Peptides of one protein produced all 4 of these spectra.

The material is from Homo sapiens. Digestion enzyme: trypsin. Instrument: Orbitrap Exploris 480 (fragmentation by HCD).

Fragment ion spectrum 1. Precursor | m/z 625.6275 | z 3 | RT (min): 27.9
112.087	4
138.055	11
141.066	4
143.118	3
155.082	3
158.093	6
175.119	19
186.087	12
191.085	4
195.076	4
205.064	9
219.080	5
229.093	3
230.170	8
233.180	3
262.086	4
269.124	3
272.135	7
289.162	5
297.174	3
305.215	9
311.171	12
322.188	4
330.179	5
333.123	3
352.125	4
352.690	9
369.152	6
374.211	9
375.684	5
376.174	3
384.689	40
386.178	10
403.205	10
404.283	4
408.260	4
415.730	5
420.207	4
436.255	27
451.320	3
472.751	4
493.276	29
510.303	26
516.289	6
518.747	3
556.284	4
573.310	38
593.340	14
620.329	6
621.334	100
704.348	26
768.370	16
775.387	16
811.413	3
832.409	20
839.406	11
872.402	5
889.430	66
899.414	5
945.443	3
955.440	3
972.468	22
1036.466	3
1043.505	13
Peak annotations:
- imm. R-NH3, 112.087
- y1-NH3, 158.093
- y1, 175.119
- int(GQ), 186.087
- int(M[Oxidation]A-CO), 191.085
- int(M[Oxidation]G), 205.064
- int(M[Oxidation]A), 219.080
- int(NN), 229.093
- int(M[Oxidation]GG), 262.086
- y2-NH3, 272.135
- y2, 289.162
- intact tag, 305.215
- int(GQM[Oxidation]), 333.123
- y3-NH3, 386.178
- y3, 403.205
- a1, 408.260
- b1, 436.255
- b2, 493.276
- y4, 516.289
- y5-NH3, 556.284
- y5, 573.310
- a3, 593.340
- b3, 621.334
- y6, 704.348
- b4, 768.370
- y7, 775.387
- a5, 811.413
- y8, 832.409
- b5, 839.406
- y9-NH3, 872.402
- y9, 889.430
- y10-CH4SO, 972.468
- y10, 1036.466
- y11-CH4SO, 1043.505
Top hit: [TMTpro]-MGQM[Oxidation]AM[Oxidation]GGAMGINNR
Match confidence: firm

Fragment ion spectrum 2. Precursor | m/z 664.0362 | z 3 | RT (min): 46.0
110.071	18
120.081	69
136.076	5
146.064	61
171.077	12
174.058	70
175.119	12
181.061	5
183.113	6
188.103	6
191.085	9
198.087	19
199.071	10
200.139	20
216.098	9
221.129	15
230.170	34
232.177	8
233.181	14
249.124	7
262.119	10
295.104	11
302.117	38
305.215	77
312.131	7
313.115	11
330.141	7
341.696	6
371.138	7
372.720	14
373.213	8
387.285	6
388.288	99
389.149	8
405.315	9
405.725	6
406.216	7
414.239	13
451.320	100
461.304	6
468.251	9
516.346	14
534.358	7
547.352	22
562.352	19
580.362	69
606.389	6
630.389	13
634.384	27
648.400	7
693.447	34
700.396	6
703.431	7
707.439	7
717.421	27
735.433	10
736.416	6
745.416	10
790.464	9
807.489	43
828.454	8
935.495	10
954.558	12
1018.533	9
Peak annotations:
- imm. F, 120.081
- a1, 146.064
- b1, 174.058
- int(QS-CO), 188.103
- int(QS-H2O), 198.087
- int(QS), 216.098
- int(TF-CO), 221.129
- int(TF), 249.124
- int(FN), 262.119
- b2, 302.117
- intact tag, 305.215
- int(QSN-H2O), 312.131
- int(QSN), 330.141
- b3-H2O, 371.138
- b3, 389.149
- y1, 451.320
- b5^2, 468.251
- int(K[TMTpro]T-H2O), 516.346
- int(K[TMTpro]T), 534.358
- int(NK[TMTpro]), 547.352
- y2-H2O, 562.352
- y2, 580.362
- int(NK[TMTpro]T-H2O), 630.389
- int(SNK[TMTpro]), 634.384
- int(NK[TMTpro]T), 648.400
- y3, 693.447
- int(SNK[TMTpro]T), 735.433
- y4-NH3, 790.464
- y4, 807.489
- b5, 935.495
- y5, 954.558
- b6-H2O, 1018.533
Top hit: [Acetyl]-MQSNK[TMTpro]TFNLEK[TMTpro]
Match confidence: firm

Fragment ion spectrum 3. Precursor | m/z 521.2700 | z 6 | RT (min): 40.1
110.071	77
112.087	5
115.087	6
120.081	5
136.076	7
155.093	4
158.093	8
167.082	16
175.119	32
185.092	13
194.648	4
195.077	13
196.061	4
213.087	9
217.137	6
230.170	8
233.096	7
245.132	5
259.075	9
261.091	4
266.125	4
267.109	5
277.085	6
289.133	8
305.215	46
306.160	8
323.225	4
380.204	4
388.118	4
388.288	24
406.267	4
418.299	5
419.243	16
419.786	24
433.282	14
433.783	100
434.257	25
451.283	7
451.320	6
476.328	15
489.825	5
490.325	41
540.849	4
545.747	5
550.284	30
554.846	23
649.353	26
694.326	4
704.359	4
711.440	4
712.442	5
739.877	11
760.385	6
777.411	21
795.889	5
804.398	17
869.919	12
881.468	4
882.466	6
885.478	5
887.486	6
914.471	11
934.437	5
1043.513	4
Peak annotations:
- imm. H, 110.071
- imm. R-NH3, 112.087
- y1-NH3, 158.093
- y1, 175.119
- int(ML-CO), 217.137
- int(EM-CO), 233.096
- int(ML), 245.132
- int(EM[Oxidation]-H2O), 259.075
- int(EM), 261.091
- int(HQ), 266.125
- int(HE), 267.109
- int(EM[Oxidation]), 277.085
- y2-NH3, 289.133
- intact tag, 305.215
- y2, 306.160
- a1, 406.267
- y3, 419.243
- b2^2, 433.783
- b1, 434.257
- b3^2, 490.325
- y4, 550.284
- b4^2, 554.846
- y5, 649.353
- y11^2, 704.359
- y12^2, 739.877
- y6-NH3, 760.385
- y6, 777.411
- y13-NH3^2, 795.889
- y13^2, 804.398
- y14^2, 869.919
- y7, 914.471
- y15^2, 934.437
- y8, 1043.513
Top hit: [TMTpro]-EK[TMTpro]LEM[Oxidation]EMEAARHEHQVMLMR
Match confidence: good
Alternatives: [TMTpro]-EK[TMTpro]LEMEM[Oxidation]EAARHEHQVMLMR (speculative)
The site of the modification is ambiguous.

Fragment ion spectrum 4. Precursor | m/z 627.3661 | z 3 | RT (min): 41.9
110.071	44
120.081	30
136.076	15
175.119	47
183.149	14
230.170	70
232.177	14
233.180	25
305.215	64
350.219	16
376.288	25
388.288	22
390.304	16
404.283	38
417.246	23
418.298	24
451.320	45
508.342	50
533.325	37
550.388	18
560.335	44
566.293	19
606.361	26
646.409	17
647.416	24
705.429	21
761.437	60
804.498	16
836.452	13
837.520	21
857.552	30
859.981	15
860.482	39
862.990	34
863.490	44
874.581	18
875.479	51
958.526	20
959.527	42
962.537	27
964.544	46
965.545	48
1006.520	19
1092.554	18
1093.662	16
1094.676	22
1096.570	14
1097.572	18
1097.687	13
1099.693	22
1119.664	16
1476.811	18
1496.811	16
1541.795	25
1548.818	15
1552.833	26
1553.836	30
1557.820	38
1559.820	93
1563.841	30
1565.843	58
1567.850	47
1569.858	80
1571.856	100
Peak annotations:
- intact tag, 305.215
- a1, 376.288
- b1, 404.283
- y1, 451.320
- y2, 508.342
- b2, 533.325
- y7^2, 560.335
- b3, 646.409
- y3-NH3, 647.416
- b4, 761.437
- y5-NH3, 857.552
- y5, 874.581
- b5, 875.479
- b6, 1006.520
- y7, 1119.664
- y10, 1476.811
Top hit: [TMTpro]-VELDNMPLRGK[TMTpro]
Match confidence: firm

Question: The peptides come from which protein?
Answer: Non-POU domain-containing octamer-binding protein (NONO, Q15233).

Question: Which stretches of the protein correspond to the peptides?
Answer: MQSNKTFNLEK (1-11), VELDNMPLRGK (127-137), EKLEMEMEAARHEHQVMLMR (294-313), MGQMAMGGAMGINNR (384-398).

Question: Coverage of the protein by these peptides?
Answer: Coverage by residue: 57 of 471 (12%).